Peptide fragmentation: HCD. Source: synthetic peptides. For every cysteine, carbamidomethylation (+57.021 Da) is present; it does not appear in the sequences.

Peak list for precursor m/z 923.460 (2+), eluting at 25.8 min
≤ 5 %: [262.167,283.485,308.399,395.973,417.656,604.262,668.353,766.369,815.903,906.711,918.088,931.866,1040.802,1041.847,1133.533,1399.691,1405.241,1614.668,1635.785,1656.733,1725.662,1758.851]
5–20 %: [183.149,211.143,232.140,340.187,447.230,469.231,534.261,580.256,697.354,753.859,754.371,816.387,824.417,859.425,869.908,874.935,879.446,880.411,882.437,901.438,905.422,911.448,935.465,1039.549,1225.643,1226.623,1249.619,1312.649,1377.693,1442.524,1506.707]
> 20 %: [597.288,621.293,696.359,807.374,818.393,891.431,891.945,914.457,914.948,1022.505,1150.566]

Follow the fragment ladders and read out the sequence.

The precursor, m/z 923.460 with charge state 2+, has neutral mass 1844.905 Da.

y series, C-terminal end first, starting from the mass of water plus a proton (19.018):
y2 232.140: +213.122 = a mass that would fit G + R, or N + V
y4 447.230: +215.090 = a mass that would fit N + T, or Q + S
y5 534.261: +87.031 = S
y6 621.293: +87.032 = S
y7 807.374: +186.081 = W
y8 935.465: +128.091 = K
y9 1022.505: +87.040 = S
y10 1150.566: +128.061 = Q
y11 1249.619: +99.053 = V
y12 1377.693: +128.074 = Q
y14 1635.785: +258.092 = tentatively E + E
MH+ exceeds the last y ion by 210.13, corresponding to a mass that would fit L/I + P

In the b series, reading runs from the N-terminus and begins at a proton (1.007):
b2 211.143: +210.136 = a mass that would fit L/I + P
b3 340.187: +129.044 = E
b4 469.231: +129.044 = E
b5 597.288: +128.057 = Q
b6 696.359: +99.071 = V
b7 824.417: +128.058 = Q
b8 911.448: +87.031 = S
b9 1039.549: +128.101 = K
b10 1225.643: +186.094 = W
b12 1399.691: +174.048 = tentatively S + S

Sequence with mass gaps: [210.136 Da]EEQVQSKWSS[215.090 Da][213.122 Da].

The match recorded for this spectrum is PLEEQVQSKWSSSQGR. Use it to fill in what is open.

PL accounts for the 210.136 gap (calc. 210.137).
SQ accounts for the 215.090 gap (calc. 215.091).
GR accounts for the 213.122 gap (calc. 213.123).
Its calculated mass is 1844.902 Da, and the precursor gives 1844.905.

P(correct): 99%
Assigned peaks:
ion	m/z
a2	183.15
b2	211.14
y2	232.14
b3	340.19
y4	447.23
b4	469.23
y5	534.26
b5-NH3	580.26
b5	597.29
y6-NH3	604.26
y6	621.29
b6	696.36
y13++	753.86
y7	807.37
y14++	818.39
b7	824.42
y15++	874.94
b8	911.45
p-H2O++	914.46
p-NH3++	914.95
y8	935.47
y9	1022.51
b9	1039.55
y10-NH3	1133.53
y10	1150.57
b10	1225.64
y11	1249.62
b11	1312.65
y12	1377.69
b12	1399.69
y13	1506.71
y14	1635.79